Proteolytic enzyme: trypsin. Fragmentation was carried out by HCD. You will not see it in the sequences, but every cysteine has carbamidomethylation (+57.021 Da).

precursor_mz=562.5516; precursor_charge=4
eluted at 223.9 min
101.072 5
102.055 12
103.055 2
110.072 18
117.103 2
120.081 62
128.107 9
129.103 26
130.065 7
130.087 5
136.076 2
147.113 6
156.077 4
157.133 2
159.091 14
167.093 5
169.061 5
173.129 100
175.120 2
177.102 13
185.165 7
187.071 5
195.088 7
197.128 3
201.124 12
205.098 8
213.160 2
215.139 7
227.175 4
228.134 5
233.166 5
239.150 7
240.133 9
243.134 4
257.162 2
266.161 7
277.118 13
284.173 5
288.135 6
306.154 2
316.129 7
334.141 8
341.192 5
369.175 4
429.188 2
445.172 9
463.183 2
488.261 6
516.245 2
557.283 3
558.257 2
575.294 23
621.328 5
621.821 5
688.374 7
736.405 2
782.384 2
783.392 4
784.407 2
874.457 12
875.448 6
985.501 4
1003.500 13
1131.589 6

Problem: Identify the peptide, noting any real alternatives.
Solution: {"SIEGFEILVQKEWISFGHK": "almost certain"}

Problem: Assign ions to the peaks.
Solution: [(147.113, "y_1"), (284.173, "y_2"), (341.192, "y_3"), (488.261, "y_4"), (575.294, "y_5"), (688.374, "y_6"), (874.457, "y_7"), (1003.500, "y_8"), (1131.589, "y_9"), (736.405, "y_12^2"), (201.124, "b_2"), (129.103, "y_1-H2O"), (130.087, "y_1-NH3"), (266.161, "y_2-H2O"), (557.283, "y_5-H2O"), (985.501, "y_8-H2O"), (621.328, "y_10-H2O^2"), (621.821, "y_10-NH3^2"), (369.175, "b_4-H2O"), (516.245, "b_5-H2O"), (173.129, "a_2"), (167.093, "int(GH-CO)"), (169.061, "int(EG-H2O)"), (177.102, "int(GF-CO)"), (185.165, "int(LV-CO)"), (187.071, "int(EG)"), (195.088, "int(GH)"), (205.098, "int(GF)"), (213.160, "int(LV)"), (215.139, "int(IE-CO)"), (227.175, "int(IL)"), (228.134, "int(VQ)"), (243.134, "int(IE)"), (257.162, "int(QK)"), (277.118, "int(FE)"), (288.135, "int(EW-CO)"), (316.129, "int(EW)"), (334.141, "int(EGF)"), (429.188, "int(SFGH)"), (463.183, "int(EGFE)"), (101.072, "immonium Q"), (102.055, "immonium E"), (110.072, "immonium H"), (120.081, "immonium F"), (159.091, "immonium W")]

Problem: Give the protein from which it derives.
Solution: Myotubularin (MTM1, Q13496), residues 399 to 417.